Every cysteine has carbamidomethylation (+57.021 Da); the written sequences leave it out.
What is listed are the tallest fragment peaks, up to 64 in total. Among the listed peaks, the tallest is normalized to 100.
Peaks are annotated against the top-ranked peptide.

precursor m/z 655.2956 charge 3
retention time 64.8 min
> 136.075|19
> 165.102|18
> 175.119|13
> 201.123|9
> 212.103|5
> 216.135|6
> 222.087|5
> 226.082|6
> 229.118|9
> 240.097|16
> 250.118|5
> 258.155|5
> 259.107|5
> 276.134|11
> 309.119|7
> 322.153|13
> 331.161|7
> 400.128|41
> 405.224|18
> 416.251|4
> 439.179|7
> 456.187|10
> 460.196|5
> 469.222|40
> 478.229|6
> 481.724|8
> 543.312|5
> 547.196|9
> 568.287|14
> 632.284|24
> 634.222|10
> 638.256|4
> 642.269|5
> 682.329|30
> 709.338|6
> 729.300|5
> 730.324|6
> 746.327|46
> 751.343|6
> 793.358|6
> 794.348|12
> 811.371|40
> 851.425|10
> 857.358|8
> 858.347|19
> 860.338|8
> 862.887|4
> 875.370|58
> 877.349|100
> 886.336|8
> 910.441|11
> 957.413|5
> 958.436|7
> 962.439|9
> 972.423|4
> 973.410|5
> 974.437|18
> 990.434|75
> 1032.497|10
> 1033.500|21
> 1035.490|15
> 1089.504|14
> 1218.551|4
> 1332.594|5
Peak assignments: y1 = 175.119 | y2 = 322.153 | y3 = 469.222 | y4 = 632.284 | y5 = 746.327 | y6 = 875.370 | y7 = 974.437 | y11^2+ = 709.338 | y13^2+ = 862.887 | b2 = 240.097 | b3 = 400.128 | b4 = 547.196 | b5 = 634.222 | b7 = 877.349 | b7^2+ = 439.179 | b8 = 990.434 | b9 = 1089.504 | b10 = 1218.551 | b11 = 1332.594 | y2-CH4SO = 258.155 | y3-CH4SO = 405.224 | y4-CH4SO = 568.287 | y5-CH4SO = 682.329 | y5-NH3 = 729.300 | y6-CH4SO = 811.371 | y6-H2O = 857.358 | y6-NH3 = 858.347 | y7-CH4SO = 910.441 | y7-NH3 = 957.413 | b2-H2O = 222.087 | b8-H2O = 972.423 | b8-NH3 = 973.410 | a2 = 212.103 | a8 = 962.439 | int(DI-CO) = 201.123 | int(SK) = 216.135 | int(DI) = 229.118 | int(SKD) = 331.161 | int(FSKD) = 478.229 | imm Y = 136.075
Suggested sequence: [Gln->pyro-Glu]-QQCFSKDIVENYFM[Oxidation]R
Confidence in the match: 99%
Modified residues: cyclisation to pyroglutamate on the N-terminus and oxidation on M14
Formula: C86H126N22O27S2
Calculated monoisotopic mass: 1962.8604 Da
Backbone bonds with an ion: 12 of 14
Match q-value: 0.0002
Order taken from the database: Q1-Q2, K6-D7

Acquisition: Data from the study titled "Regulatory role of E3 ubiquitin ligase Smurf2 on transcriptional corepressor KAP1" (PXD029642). This sample is of Homo sapiens origin. Conditions of this sample: strain: HEK293T; material: cells; genotype: FLAG-KAP1 overexpression. Proteolysis: trypsin. Mass spectrometer: Q Exactive. Fragmentation method: HCD.